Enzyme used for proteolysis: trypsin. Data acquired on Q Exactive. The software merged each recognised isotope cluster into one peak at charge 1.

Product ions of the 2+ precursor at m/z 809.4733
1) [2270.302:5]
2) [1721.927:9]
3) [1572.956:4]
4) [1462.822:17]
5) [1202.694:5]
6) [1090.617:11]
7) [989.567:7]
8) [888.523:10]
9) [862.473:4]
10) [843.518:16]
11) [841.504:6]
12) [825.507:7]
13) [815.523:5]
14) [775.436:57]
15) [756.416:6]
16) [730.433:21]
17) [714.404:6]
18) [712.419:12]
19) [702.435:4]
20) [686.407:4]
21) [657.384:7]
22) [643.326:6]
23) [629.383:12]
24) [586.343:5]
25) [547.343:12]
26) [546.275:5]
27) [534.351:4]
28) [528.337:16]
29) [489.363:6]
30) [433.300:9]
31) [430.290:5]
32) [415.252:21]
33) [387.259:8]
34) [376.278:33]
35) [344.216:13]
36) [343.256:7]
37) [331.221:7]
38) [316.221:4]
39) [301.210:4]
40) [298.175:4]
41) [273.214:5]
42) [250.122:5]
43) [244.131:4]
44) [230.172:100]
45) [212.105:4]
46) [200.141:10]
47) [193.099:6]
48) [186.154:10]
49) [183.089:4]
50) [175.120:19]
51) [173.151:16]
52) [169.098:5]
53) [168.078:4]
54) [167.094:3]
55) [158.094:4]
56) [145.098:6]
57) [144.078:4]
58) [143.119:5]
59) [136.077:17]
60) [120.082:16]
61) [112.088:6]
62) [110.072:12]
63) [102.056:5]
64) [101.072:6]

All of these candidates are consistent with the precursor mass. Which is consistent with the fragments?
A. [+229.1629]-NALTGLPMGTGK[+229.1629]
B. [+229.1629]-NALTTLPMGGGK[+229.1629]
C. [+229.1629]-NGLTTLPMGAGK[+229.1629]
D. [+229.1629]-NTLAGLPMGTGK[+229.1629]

B ([+229.1629]-NALTTLPMGGGK[+229.1629]). b and y ions matched to peaks: 10 for A, 13 for B, 3 for C and 7 for D.

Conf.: 0.99
Fragment ions: 230.172 [intact tag], 316.221 [a1], 344.216 [b1], 376.278 [y1], 387.259 [a2], 415.252 [b2], 433.300 [y2], 528.337 [b3], 547.343 [y4], 629.383 [b4], 702.435 [a5], 712.419 [b5-18], 730.433 [b5], 775.436 [y6], 815.523 [a6], 825.507 [b6-18], 843.518 [b6], 888.523 [y7], 989.567 [y8], 1090.617 [y9]